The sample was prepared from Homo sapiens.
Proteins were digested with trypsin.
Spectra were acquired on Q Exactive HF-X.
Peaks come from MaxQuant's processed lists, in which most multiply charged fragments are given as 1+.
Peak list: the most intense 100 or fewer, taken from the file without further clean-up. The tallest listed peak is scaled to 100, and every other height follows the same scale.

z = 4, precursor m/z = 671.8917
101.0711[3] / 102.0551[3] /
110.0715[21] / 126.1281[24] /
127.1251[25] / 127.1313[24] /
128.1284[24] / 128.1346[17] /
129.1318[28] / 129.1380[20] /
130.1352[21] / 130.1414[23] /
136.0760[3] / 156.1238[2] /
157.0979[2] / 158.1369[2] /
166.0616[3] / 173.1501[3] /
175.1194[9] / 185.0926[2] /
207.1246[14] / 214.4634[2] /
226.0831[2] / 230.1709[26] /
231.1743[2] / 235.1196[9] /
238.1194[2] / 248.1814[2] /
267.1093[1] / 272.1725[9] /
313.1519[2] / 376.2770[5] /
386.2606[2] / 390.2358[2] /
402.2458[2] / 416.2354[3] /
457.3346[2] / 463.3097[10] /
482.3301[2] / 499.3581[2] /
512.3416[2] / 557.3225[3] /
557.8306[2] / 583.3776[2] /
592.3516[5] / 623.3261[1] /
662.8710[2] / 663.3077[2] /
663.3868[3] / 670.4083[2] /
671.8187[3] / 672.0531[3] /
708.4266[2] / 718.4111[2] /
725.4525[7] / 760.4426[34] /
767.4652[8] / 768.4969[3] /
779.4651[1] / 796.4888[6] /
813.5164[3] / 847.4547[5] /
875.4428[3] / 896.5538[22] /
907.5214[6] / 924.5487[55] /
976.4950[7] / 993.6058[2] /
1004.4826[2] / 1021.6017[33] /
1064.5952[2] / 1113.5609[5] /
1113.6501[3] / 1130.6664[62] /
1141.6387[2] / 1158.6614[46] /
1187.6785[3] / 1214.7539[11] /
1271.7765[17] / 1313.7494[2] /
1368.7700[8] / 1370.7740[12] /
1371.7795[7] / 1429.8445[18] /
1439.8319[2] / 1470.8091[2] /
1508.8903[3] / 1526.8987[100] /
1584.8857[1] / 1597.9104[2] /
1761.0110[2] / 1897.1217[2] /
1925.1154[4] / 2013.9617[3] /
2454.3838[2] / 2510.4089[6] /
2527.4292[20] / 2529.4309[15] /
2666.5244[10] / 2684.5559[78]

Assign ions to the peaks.
y1 at 376.2770; y2 at 463.3097; y3 at 592.3516; y4 at 663.3868; y5 at 760.4426; y7 at 1214.7539; y8 at 1271.7765; y10 at 1429.8445; y11 at 1526.8987; y13 at 1761.0110; b2 at 499.3581; b4 at 725.4525; b5 at 796.4888; b6 at 924.5487; b7 at 1021.6017; b8 at 1158.6614; b12 at 1470.8091; b14 at 1925.1154; y11-H2O at 1508.8903; b2-NH3 at 482.3301; b4-NH3 at 708.4266; b5-NH3 at 779.4651; b5-NH3^2 at 390.2358; b6-NH3 at 907.5214; b8-NH3 at 1141.6387; b10-H2O^2 at 662.8710; a5 at 768.4969; a6 at 896.5538; a7 at 993.6058; a8 at 1130.6664; a14 at 1897.1217; prec at 2684.5559; int(PS-CO) at 157.0979; int(PS) at 185.0926; int(PH-CO) at 207.1246; int(PH) at 235.1196; int(PSAG) at 313.1519; int(GPK(+229.16)) at 512.3416; int(AGPK(+229.16)) at 583.3776; int(PSAGPK(+229.16)) at 767.4652; Q immonium at 101.0711; E immonium at 102.0551; H immonium at 110.0715; intact tag at 230.1709; tag reporter at 126.1281; tag reporter at 127.1251; tag reporter at 127.1313; tag reporter at 128.1284; tag reporter at 128.1346; tag reporter at 129.1318; tag reporter at 129.1380; tag reporter at 130.1352; tag reporter at 130.1414; intact tag+i at 231.1743

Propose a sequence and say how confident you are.
(+229.16)-LRPEAQPHPSAGPK(+229.16)PAESK(+229.16)
Estimated confidence: very strong, 99%

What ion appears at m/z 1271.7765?
The peak at m/z 1271.7765 is the ion y8, which here means the last 8 residues (GPKPAESK), charge 1+.